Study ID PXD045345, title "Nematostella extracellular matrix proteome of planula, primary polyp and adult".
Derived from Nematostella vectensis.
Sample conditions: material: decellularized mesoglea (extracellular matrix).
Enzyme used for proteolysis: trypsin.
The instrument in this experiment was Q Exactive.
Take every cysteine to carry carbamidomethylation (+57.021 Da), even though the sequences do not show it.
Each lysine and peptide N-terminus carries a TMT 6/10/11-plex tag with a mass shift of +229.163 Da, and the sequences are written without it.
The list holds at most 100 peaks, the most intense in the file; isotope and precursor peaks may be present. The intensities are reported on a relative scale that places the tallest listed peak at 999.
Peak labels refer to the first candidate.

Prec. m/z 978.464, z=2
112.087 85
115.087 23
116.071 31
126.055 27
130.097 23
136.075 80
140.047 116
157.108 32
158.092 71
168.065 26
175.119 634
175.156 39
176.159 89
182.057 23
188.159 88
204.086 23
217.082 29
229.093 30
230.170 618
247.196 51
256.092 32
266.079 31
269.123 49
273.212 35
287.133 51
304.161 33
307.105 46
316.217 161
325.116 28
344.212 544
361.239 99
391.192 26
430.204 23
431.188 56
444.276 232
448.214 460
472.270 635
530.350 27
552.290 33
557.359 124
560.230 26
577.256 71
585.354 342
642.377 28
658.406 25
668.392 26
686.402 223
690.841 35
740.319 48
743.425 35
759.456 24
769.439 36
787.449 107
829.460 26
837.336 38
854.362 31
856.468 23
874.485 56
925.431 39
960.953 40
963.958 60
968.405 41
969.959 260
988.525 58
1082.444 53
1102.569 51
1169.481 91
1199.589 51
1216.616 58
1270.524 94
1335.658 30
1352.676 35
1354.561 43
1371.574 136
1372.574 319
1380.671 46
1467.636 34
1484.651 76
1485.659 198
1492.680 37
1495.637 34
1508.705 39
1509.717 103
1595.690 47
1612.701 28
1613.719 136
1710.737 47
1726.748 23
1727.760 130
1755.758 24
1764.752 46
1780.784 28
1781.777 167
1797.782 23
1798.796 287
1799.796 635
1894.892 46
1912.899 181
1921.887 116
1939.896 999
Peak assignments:
ion	m/z
y1 +R	175.119
y2 +E	304.161
y3 +S	391.192
y4 +G	448.214
y5 +E	577.256
y6 +Y	740.319
y7 +N	854.362
y8 +N	968.405
y9 +N	1082.444
y10 +S	1169.481
y11 +T	1270.524
y12 +T	1371.574
y13 +L	1484.651
b1 +N	344.212
b2 +Q	472.270
b3 +L	585.354
b4 +T	686.402
b5 +T	787.449
b6 +S	874.485
b7 +N	988.525
b8 +N	1102.569
b9 +N	1216.616
b11 +YE	1508.705
y1-H2O	157.108
y1-NH3	158.092
y2-NH3	287.133
y4-H2O	430.204
y4-NH3	431.188
y5-NH3	560.230
y7-NH3	837.336
y13-NH3	1467.636
y14-NH3	1595.690
b4-H2O	668.392
b5-H2O	769.439
b6-H2O	856.468
b9-NH3	1199.589
a1	316.217
a2	444.276
a3	557.359
a4	658.406
a5	759.456
precursor-NH3++	969.959
int. SE	217.082
int. NN	229.093
R-NH3 immonium	112.087
Y immonium	136.075
whole tag	230.170
Proposed sequence: NQLTTSNNNYEGSER [very strong]
Modifications: only the fixed ones
Formula: C76[13C]4H127N24[15N]O32
Cleavages seen: 14 of 14
Species: Nematostella vectensis
Neutral mass: 1954.913 Da